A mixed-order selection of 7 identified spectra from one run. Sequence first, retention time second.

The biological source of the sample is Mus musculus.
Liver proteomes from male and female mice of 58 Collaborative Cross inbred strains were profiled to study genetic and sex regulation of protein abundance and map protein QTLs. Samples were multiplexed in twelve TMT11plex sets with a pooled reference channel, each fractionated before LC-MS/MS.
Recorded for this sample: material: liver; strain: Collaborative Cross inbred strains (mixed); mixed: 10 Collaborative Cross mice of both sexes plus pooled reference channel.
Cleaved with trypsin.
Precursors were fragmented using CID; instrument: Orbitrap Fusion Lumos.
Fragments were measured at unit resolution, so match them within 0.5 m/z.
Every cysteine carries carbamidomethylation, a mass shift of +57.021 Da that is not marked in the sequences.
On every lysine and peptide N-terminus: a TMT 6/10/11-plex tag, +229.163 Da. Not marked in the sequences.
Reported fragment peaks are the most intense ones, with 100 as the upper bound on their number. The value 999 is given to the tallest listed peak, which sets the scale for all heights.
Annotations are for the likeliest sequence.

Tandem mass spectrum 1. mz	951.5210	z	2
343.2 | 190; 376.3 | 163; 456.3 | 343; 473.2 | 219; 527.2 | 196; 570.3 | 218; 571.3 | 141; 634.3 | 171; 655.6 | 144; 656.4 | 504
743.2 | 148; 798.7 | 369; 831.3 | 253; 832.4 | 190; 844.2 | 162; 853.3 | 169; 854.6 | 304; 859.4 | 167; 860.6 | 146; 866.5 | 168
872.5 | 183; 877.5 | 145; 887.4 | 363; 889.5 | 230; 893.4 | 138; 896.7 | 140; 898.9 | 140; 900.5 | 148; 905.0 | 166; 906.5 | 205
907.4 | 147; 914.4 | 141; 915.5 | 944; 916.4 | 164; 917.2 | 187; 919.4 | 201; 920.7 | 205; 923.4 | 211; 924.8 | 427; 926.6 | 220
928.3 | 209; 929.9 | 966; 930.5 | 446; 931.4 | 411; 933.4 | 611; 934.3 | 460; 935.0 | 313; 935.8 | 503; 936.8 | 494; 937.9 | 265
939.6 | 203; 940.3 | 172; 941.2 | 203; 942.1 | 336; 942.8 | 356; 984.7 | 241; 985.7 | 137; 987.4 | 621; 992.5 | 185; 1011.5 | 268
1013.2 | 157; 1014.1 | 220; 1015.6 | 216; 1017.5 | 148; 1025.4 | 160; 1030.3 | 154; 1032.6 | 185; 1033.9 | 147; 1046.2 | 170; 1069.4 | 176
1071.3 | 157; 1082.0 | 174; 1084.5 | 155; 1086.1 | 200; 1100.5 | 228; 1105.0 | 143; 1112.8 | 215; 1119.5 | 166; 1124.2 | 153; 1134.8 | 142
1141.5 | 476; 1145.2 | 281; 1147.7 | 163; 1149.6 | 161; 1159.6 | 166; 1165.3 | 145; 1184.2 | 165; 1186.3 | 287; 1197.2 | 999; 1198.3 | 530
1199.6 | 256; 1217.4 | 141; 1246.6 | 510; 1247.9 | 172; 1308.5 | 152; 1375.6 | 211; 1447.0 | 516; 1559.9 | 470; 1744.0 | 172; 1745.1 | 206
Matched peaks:
473.2  y4
915.5  y8
1159.6  y10 +ED
1246.6  y11 +S
1375.6  y12 +E
1447.0  y13 +A
1559.9  y14 +L
343.2  b1 +L
456.3  b2 +L
527.2  b3 +A
656.4  b4 +E
872.5  b6 +SE
987.4  b7 +D
1100.5  b8 +L
1199.6  b9 +V
854.6  b6-H2O
942.8  precursor-H2O++
916.4  y8 isotope
Assignment: LLAESEDLVTELQGR - very high, 99%
Elution time: 100.1 minutes

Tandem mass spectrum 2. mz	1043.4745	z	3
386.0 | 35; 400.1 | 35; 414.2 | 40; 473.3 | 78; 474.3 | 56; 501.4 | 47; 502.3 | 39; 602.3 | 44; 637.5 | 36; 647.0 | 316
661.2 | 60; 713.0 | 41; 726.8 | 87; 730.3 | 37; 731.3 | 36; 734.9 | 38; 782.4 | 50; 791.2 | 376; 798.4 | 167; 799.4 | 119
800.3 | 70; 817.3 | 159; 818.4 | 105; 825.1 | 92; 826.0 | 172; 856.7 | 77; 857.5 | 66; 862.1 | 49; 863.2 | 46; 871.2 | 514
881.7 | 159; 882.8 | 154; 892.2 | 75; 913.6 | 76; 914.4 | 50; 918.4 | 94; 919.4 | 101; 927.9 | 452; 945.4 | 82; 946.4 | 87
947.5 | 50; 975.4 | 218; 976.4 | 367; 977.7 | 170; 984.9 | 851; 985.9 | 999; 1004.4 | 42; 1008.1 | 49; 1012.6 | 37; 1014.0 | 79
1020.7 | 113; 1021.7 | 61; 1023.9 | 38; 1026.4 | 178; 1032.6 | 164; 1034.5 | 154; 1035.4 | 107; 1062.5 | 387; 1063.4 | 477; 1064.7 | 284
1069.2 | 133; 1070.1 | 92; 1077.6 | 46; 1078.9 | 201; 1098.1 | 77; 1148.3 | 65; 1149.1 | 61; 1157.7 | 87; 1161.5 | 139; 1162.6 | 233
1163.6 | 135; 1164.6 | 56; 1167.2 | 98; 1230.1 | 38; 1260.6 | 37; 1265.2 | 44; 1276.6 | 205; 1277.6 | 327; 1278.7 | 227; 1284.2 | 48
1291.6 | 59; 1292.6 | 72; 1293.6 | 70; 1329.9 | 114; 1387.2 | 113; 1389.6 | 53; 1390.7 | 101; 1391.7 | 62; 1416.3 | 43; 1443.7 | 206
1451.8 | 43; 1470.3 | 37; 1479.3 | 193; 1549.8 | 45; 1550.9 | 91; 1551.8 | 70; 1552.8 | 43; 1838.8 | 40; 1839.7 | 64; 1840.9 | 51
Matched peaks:
602.3  y5
730.3  y6 +Q
817.3  y7 +S
918.4  y8 +T
975.4  y9 +G
1062.5  y10 +S
1161.5  y11 +V
1276.6  y12 +D
1389.6  y13 +I
1549.8  y14 +C
919.4  y16++ +CQ
1020.7  y18++ +SD
414.2  b2 +AI
661.2  b4 +SC
798.4  b5 +H
945.4  b6 +F
1291.6  b10
726.8  b11++ +C
1077.6  b17++
818.4  y7 isotope
Assignment: AISCHFGSSDCQCIDVSGTSQENIAR - very high, 99%
Elution time: 21.3 minutes

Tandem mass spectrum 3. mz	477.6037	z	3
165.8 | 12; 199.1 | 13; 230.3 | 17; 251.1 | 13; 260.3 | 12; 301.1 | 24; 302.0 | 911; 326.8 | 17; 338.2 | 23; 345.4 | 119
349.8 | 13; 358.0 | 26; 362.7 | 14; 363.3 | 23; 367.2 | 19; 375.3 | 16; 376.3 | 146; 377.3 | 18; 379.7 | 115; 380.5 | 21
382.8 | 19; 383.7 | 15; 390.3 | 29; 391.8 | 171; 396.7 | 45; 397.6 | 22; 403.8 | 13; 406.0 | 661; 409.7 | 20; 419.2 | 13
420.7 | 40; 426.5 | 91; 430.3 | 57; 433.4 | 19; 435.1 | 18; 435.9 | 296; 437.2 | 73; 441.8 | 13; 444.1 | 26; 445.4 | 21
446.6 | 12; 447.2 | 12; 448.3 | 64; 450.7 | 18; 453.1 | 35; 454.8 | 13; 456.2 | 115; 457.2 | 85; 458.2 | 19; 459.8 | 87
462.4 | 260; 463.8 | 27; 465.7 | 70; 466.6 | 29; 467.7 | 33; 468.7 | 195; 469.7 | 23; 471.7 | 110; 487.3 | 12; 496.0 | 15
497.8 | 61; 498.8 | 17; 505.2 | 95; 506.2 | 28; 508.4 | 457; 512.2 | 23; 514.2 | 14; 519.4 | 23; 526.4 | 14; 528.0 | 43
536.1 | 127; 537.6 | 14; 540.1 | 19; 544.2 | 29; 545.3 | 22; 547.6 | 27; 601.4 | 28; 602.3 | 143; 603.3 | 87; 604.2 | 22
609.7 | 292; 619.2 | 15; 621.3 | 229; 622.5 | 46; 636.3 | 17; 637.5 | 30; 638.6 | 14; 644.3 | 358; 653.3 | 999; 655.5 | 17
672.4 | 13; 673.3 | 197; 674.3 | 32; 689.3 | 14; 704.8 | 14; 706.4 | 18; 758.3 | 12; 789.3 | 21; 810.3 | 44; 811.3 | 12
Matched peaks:
338.2  y2 +YR
437.2  y3 +V
508.4  y4 +A
621.3  y5 +I
379.7  y6++ +H
444.1  y7++ +E
673.3  b4
810.3  b5 +H
406.0  b5++
462.4  b6++ +I
497.8  b7++ +A
471.7  precursor-H2O+++
622.5  y5 isotope
674.3  b4 isotope
811.3  b5 isotope
Assignment: QVSEHIAVYR - very high, 99%
Elution time: 9.6 minutes

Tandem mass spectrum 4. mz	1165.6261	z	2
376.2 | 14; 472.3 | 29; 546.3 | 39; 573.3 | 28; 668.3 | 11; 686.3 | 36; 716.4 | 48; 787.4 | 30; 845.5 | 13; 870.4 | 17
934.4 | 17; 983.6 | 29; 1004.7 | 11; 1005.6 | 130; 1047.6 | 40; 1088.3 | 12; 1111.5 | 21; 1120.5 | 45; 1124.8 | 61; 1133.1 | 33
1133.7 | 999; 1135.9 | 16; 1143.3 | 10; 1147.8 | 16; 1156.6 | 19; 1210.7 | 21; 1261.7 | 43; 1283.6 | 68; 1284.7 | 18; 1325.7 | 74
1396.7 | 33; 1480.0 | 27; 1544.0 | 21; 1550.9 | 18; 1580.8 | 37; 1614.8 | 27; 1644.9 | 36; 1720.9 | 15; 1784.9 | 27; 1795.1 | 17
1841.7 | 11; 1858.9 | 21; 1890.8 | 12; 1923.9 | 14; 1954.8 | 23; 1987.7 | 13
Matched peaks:
376.2  y1 +K
546.3  y3 +GL
716.4  y5 +GL
845.5  y6 +E
1005.6  y7 +C
1120.5  y8 +D
1283.6  y9 +Y
1396.7  y10 +I
1644.9  y12 +TM[+15.9949]
1858.9  y14 +TI
573.3  b3 +IET
686.3  b4 +I
787.4  b5 +T
1047.6  b7 +M[+15.9949]I
1210.7  b8 +Y
1325.7  b9 +D
1614.8  b11 +CE
1784.9  b13 +GL
1954.8  b15 +GL
1284.7  y9 isotope
Assignment: IETITM[+15.9949]IYDCEGLGLK - very high, 99%
Elution time: 103.1 minutes

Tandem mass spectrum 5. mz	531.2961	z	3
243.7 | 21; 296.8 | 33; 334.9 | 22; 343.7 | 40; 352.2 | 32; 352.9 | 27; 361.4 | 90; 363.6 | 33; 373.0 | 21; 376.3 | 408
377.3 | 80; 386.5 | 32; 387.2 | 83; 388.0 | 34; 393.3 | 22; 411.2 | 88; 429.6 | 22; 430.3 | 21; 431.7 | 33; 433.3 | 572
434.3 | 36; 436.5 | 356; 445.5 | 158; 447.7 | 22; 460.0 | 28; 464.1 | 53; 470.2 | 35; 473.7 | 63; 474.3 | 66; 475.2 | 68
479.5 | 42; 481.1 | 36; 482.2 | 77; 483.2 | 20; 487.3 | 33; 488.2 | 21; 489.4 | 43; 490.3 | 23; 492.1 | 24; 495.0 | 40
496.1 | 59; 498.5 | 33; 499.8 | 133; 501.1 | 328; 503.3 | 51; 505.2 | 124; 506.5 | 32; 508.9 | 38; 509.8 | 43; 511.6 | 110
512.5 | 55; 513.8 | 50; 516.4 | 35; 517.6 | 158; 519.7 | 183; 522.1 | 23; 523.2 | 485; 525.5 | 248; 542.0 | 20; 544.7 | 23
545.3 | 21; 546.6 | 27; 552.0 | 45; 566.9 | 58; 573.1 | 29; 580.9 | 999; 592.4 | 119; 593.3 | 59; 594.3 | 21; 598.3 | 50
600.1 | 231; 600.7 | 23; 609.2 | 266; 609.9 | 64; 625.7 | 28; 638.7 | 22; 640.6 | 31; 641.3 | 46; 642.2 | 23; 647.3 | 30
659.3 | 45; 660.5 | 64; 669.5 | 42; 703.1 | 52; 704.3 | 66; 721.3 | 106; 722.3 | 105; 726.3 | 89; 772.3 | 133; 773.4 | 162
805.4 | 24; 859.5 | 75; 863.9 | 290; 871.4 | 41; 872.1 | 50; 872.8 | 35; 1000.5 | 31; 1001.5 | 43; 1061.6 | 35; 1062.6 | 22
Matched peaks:
376.3  y1 +K
505.2  y2 +E
592.4  y3 +S
721.3  y4 +E
361.4  y4++
411.2  y5++ +V
545.3  b2 +EW
659.3  b3 +N
772.3  b4 +I
387.2  b4++
871.4  b5 +V
436.5  b5++
1000.5  b6 +E
501.1  b6++
600.1  b8-H2O++
525.5  precursor-H2O+++
377.3  y1 isotope
593.3  y3 isotope
Assignment: EWNIVESEK - very high, 99%
Elution time: 33.4 minutes

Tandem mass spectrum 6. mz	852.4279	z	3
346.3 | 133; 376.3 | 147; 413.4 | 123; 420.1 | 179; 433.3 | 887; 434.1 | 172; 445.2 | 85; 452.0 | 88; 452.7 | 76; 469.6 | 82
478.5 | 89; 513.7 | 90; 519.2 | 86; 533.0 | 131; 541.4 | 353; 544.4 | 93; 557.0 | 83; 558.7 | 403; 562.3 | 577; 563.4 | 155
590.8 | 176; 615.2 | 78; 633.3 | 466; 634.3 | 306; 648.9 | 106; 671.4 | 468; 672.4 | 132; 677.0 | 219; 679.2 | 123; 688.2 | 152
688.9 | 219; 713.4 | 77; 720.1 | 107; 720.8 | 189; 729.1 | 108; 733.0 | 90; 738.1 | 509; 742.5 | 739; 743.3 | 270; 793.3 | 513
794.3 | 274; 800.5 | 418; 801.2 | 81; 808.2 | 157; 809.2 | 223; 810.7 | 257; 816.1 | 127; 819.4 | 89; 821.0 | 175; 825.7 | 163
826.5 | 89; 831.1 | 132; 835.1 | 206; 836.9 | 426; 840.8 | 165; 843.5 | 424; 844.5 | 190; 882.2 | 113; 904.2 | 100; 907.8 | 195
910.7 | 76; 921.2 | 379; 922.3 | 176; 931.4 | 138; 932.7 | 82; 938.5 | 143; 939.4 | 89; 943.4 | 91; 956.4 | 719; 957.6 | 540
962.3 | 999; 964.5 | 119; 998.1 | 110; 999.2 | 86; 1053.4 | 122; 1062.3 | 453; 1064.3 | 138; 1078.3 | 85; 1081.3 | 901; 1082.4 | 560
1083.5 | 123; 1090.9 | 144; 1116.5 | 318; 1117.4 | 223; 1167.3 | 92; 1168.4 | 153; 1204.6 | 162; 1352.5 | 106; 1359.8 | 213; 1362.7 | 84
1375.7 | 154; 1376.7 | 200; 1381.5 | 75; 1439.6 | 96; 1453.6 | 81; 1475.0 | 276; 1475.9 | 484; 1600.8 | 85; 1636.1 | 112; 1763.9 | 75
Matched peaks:
376.3  y1 +K
433.3  y2 +G
562.3  y3 +E
633.3  y4 +A
793.3  y5 +C
921.2  y6 +Q
1081.3  y7 +C
541.4  y7++
590.8  y8++ +V
1352.5  y10 +GD
677.0  y10++
1439.6  y11 +S
720.8  y11++
800.5  y12++ +C
907.8  y14++ +TL
445.2  b2 +SQ
671.4  b4 +LL
742.5  b5 +A
843.5  b6 +T
956.4  b7 +L
1116.5  b8 +C
1375.7  b11 +SGD
688.2  b11++
738.1  b12++ +V
882.2  b14++ +CQ
962.3  b15++ +C
1062.3  b17++ +AE
615.2  y4-H2O
1064.3  y7-NH3
938.5  b7-H2O
434.1  y2 isotope
563.4  y3 isotope
672.4  b4 isotope
743.3  b5 isotope
794.3  y5 isotope
844.5  b6 isotope
922.3  y6 isotope
939.4  b7-H2O isotope
957.6  b7 isotope
1082.4  y7 isotope
1117.4  b8 isotope
Assignment: SQLLATLCSGDVCQCAEGK - very high, 99%
Elution time: 58.0 minutes

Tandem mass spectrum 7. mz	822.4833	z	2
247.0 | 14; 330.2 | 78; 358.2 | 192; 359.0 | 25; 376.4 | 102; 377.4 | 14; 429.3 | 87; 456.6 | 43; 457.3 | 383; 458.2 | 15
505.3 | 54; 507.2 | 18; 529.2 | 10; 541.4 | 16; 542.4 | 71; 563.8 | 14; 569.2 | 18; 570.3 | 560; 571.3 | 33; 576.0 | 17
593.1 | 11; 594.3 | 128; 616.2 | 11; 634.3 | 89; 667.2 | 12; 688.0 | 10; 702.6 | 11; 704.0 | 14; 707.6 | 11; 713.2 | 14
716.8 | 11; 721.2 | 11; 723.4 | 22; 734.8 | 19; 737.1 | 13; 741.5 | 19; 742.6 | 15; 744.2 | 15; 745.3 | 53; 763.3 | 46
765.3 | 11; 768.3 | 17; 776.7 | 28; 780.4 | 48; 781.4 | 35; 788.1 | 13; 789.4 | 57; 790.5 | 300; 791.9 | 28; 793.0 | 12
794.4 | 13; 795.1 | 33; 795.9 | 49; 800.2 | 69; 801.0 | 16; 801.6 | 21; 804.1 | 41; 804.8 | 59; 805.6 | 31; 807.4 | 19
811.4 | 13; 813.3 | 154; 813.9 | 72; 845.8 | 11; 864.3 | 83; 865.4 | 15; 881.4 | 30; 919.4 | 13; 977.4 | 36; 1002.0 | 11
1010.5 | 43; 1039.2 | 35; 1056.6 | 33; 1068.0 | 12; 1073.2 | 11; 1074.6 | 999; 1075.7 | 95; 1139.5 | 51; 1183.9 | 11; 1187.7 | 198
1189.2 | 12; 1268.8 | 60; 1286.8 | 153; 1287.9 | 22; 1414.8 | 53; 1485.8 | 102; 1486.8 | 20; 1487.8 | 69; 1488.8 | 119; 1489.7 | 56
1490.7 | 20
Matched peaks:
376.4  y1 +K
505.3  y2 +E
634.3  y3 +E
763.3  y4 +E
864.3  y5 +T
1074.6  y7 +PL
1187.7  y8 +I
594.3  y8++
1286.8  y9 +V
358.2  b1 +Q
457.3  b2 +V
570.3  b3 +I
780.4  b5 +PL
1010.5  b7 +TE
1139.5  b8 +E
1056.6  y7-H2O
330.2  a1
429.3  a2
542.4  a3
813.3  precursor-H2O++
377.4  y1 isotope
458.2  b2 isotope
571.3  b3 isotope
865.4  y5 isotope
1075.7  y7 isotope
1287.9  y9 isotope
Assignment: QVIPLTEEEK - very high, 99%
Elution time: 31.0 minutes